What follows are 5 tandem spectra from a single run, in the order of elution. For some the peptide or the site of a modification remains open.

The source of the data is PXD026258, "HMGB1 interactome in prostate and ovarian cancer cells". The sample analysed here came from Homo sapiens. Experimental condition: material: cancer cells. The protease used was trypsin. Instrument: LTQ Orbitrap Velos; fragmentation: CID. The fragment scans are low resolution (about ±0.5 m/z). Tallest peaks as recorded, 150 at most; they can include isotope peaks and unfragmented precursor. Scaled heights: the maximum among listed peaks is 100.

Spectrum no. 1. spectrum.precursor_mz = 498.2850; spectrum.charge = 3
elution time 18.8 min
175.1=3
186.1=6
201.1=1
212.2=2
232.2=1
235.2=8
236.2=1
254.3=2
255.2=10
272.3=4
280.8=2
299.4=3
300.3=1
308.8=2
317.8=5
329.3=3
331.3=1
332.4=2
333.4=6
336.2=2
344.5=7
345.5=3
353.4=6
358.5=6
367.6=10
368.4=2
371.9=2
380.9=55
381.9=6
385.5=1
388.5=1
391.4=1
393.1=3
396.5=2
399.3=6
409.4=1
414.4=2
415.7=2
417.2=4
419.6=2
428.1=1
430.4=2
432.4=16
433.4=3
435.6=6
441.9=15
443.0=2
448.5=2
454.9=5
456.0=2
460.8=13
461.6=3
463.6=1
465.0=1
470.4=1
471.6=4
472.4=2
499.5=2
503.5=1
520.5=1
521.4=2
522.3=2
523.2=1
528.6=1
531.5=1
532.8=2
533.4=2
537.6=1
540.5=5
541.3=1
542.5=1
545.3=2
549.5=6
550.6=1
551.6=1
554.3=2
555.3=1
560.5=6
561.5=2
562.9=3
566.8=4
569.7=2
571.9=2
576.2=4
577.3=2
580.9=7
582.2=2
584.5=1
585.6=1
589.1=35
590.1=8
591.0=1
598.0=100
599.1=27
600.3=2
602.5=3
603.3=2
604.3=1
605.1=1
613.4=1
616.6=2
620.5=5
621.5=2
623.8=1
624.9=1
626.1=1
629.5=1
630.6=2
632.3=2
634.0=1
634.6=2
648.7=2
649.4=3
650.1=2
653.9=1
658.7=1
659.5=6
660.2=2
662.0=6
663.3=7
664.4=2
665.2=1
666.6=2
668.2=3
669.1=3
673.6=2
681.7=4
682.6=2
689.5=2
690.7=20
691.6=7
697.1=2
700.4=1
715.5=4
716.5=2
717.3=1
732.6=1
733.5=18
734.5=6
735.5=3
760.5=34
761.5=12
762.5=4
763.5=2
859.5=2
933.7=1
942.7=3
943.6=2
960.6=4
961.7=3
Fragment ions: [(175.1, "y1 +R"), (333.4, "y3 +TG"), (432.4, "y4 +V"), (560.5, "y5 +K"), (663.3, "y6 +C"), (760.5, "y7 +P"), (380.9, "y7++"), (960.6, "y9 +TV"), (598.0, "y11++ +PH"), (662.0, "y12++ +K"), (441.9, "y12+++"), (690.7, "y13++ +G"), (460.8, "y13+++"), (299.4, "b3 +IGK"), (733.5, "b7"), (367.6, "b7++"), (589.1, "y11-H2O++"), (433.4, "y4 isotope"), (561.5, "y5 isotope"), (664.4, "y6 isotope"), (734.5, "b7 isotope"), (761.5, "y7 isotope")]
First choice: IGKPHTVPCKVTGR, fairly high
Protein's organism: Homo sapiens

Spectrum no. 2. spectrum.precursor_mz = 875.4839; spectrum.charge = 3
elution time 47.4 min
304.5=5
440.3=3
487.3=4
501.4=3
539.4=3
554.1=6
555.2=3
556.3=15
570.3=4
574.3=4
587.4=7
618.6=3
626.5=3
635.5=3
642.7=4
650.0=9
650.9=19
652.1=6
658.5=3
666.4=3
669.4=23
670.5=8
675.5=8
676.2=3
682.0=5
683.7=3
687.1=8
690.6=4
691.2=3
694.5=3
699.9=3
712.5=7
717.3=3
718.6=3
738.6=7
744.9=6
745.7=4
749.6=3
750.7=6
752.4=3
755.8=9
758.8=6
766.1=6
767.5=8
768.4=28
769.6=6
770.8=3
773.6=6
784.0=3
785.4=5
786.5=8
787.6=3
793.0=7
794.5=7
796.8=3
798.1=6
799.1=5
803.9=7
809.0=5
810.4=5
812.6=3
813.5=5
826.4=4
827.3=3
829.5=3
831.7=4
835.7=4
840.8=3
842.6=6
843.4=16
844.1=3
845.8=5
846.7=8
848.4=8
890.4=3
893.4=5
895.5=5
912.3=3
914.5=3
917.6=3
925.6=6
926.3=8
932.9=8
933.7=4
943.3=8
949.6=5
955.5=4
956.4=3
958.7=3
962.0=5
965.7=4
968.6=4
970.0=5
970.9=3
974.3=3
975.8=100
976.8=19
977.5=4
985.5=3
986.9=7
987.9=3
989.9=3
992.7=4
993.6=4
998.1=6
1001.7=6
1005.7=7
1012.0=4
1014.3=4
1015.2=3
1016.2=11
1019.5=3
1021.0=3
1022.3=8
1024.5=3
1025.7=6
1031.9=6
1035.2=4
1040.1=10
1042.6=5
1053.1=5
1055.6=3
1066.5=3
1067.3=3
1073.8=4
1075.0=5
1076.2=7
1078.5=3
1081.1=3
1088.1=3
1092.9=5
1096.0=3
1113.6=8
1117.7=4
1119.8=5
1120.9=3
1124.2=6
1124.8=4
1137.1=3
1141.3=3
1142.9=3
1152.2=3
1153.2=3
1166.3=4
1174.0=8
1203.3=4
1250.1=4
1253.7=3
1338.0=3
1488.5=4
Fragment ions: -
First choice: unidentified

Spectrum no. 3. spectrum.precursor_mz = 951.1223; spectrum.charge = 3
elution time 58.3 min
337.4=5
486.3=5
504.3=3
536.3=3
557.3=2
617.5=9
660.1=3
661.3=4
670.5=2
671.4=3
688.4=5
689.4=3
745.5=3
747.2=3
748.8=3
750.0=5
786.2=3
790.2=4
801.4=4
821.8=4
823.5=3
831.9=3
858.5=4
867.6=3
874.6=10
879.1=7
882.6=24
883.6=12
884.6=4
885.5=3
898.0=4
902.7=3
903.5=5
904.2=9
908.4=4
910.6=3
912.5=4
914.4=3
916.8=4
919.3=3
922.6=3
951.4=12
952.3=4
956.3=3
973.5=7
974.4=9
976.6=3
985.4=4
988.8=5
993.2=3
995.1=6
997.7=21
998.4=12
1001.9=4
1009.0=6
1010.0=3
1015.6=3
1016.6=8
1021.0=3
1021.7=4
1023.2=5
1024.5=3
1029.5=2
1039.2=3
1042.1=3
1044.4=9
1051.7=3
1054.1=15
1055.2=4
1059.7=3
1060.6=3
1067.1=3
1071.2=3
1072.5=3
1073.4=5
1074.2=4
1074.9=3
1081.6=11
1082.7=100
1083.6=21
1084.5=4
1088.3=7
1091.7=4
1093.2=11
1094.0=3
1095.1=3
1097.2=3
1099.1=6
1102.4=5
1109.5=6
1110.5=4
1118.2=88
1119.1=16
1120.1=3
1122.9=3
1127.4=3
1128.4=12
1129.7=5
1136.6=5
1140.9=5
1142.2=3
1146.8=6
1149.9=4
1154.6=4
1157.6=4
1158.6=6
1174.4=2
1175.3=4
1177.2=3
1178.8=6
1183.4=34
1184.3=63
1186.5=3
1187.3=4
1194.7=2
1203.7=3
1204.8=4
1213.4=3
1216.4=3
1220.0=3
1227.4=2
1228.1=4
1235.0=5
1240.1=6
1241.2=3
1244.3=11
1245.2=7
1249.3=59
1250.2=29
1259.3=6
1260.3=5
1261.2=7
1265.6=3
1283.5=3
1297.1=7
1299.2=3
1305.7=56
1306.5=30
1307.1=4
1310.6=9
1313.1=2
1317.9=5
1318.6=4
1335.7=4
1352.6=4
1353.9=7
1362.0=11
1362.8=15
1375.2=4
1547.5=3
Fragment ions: [(536.3, "y5"), (922.6, "y9"), (882.6, "y17++"), (997.7, "y19++ +DD"), (1054.1, "y20++ +I"), (1118.2, "y22++ +AG"), (1183.4, "y23++ +M"), (1249.3, "y24++ +M"), (1305.7, "y25++ +L"), (1362.0, "y26++ +L"), (486.3, "b4"), (617.5, "b5 +M"), (688.4, "b6 +A"), (858.5, "b8 +GI"), (973.5, "b9 +D"), (1244.3, "b24++"), (1093.2, "b21-H2O++"), (1082.7, "y21++ or y11"), (689.4, "b6 isotope")]
First choice: KLLMMAGIDDCYTSARGCTATLGNFAK, fairly high
Protein's organism: Homo sapiens

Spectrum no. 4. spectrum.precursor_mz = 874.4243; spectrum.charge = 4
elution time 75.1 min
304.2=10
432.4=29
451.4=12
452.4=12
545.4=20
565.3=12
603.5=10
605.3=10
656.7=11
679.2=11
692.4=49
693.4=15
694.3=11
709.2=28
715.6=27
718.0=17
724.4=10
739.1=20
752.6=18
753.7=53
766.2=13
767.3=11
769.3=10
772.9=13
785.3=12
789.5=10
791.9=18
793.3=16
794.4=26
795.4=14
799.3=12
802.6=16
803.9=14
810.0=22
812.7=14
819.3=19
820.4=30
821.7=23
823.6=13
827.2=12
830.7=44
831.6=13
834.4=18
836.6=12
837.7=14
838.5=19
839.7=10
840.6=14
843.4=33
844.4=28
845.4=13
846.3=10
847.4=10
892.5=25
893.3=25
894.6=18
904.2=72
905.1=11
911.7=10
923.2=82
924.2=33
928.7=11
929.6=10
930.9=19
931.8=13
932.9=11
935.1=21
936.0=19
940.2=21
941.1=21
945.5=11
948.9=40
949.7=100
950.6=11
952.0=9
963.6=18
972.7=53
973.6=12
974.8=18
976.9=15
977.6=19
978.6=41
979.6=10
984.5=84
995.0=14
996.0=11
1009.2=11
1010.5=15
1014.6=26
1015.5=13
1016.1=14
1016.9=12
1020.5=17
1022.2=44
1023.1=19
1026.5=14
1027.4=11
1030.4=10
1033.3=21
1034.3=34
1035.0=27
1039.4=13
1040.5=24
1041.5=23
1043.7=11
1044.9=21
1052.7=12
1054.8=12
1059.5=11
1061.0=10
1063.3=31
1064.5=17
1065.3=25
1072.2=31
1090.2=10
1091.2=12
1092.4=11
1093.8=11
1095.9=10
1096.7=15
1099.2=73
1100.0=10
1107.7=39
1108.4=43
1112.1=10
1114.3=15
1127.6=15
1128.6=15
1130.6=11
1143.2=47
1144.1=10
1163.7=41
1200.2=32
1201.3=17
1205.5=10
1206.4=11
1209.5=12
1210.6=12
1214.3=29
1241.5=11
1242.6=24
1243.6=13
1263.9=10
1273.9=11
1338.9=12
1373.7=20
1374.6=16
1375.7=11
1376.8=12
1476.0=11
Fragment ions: [(304.2, "y2 +ER"), (432.4, "y3 +Q"), (545.4, "y4 +L"), (692.4, "y5 +F"), (820.4, "y6 +Q"), (949.7, "y7 +E"), (1096.7, "y8 +F"), (1210.6, "y9 +N"), (830.7, "b7"), (948.9, "b17++"), (1072.2, "b19++ +MD"), (1107.7, "b20++ +A"), (1143.2, "b21++ +A"), (1200.2, "b22++ +N"), (1273.9, "b23++ +F"), (1476.0, "b26++ +EQF"), (984.5, "b26+++"), (1022.2, "b27+++ +L"), (1063.3, "b19-H2O++"), (693.4, "y5 isotope"), (831.6, "b7 isotope"), (950.6, "y7 isotope")]
First choice: QVLKFTLDCTHPVEDGIMDAANFEQFLQER, fairly high
Protein's organism: Homo sapiens

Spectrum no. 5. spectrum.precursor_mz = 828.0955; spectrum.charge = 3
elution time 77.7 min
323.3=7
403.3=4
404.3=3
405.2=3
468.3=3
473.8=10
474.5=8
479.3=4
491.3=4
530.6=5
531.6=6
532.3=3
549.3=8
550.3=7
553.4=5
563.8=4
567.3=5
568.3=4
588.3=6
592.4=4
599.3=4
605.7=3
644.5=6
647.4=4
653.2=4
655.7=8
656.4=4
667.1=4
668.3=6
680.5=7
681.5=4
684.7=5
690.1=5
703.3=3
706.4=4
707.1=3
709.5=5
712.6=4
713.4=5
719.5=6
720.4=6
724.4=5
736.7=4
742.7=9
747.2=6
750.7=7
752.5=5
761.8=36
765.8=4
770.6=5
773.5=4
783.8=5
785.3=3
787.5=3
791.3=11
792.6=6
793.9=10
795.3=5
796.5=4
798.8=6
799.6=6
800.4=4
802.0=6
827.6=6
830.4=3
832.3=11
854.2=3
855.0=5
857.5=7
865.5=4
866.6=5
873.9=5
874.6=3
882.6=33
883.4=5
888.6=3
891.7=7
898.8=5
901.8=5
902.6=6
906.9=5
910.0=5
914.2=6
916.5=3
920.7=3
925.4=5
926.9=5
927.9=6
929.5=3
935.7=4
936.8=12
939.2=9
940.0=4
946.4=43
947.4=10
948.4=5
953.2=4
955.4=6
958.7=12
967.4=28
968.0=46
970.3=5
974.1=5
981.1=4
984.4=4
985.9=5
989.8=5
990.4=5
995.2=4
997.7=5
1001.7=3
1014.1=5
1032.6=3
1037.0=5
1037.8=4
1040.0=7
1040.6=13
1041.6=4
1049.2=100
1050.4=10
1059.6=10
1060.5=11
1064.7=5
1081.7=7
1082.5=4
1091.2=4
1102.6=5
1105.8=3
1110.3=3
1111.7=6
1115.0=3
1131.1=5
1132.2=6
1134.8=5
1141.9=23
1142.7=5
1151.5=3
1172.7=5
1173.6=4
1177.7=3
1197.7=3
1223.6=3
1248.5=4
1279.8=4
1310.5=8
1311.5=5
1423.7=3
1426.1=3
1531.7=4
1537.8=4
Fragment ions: [(567.3, "y5"), (946.4, "y8 +HEI"), (473.8, "y8++"), (1059.6, "y9 +I"), (1172.7, "y10 +L"), (882.6, "y15++"), (939.2, "y16++ +I"), (967.4, "y17++ +G"), (1049.2, "y18++ +Y"), (742.7, "y19+++ +K"), (1141.9, "y20++ +G"), (761.8, "y20+++"), (549.3, "b5"), (832.3, "b8 +GII"), (1310.5, "b12"), (655.7, "b12++"), (1423.7, "b13 +L"), (791.3, "y7-H2O"), (958.7, "b17++ or y17-H2O++"), (947.4, "y8 isotope"), (1311.5, "b12 isotope")]
First choice: SLGKYGIICMEDLIHEIYTVGK, fairly high
Protein's organism: Homo sapiens